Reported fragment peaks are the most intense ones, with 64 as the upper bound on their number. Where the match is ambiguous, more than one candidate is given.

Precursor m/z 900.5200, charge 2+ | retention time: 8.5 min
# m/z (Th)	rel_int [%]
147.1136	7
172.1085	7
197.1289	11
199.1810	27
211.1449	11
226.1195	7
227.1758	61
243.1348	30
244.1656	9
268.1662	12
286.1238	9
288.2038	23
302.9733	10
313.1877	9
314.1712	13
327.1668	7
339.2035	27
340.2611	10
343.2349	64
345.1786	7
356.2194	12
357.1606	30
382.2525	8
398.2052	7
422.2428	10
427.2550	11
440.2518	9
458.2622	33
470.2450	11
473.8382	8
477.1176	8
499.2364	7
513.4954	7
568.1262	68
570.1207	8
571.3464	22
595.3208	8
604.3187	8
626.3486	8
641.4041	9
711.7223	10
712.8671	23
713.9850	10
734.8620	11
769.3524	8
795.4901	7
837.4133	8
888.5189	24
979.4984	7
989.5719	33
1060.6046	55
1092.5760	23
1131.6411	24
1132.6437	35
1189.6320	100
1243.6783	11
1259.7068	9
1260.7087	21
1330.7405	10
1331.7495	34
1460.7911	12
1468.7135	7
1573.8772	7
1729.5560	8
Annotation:
ion	m/z
y1	147.1136
y3	343.2349
y4	458.2622
y5	571.3464
y8	888.5189
y9	989.5719
y10	1060.6046
y11	1131.6411
y12	1259.7068
y13	1330.7405
b2	227.1758
b3	340.2611
y4-H2O	440.2518
a2	199.1810
int LEA	314.1712
int LLE	356.2194
int LLEA	427.2550
y11 M+1	1132.6437
y12 M+1	1260.7087
y13 M+1	1331.7495
Putative peptide: LLLEAQAATGFLLDPVK picked at isotope +1, very likely, 90%
Formula: C84H139N19O24; Theoretical neutral mass: 1798.0240 Da; Protein match: Plectin (PLEC, Q15149); Protein positions: 3859-3875; Stretches of unproven order: G10-L12, P15-V16

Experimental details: organism=Homo sapiens. Proteomic profiling of the brain-metastatic breast cancer cell line 231-BR, looking for biomarkers and therapeutic targets of brain metastasis. The runs appear to be fractions or samples (S1-S4) with replicate injections. The protein sample was treated with trypsin for digestion. The spectra were recorded with HCD fragmentation.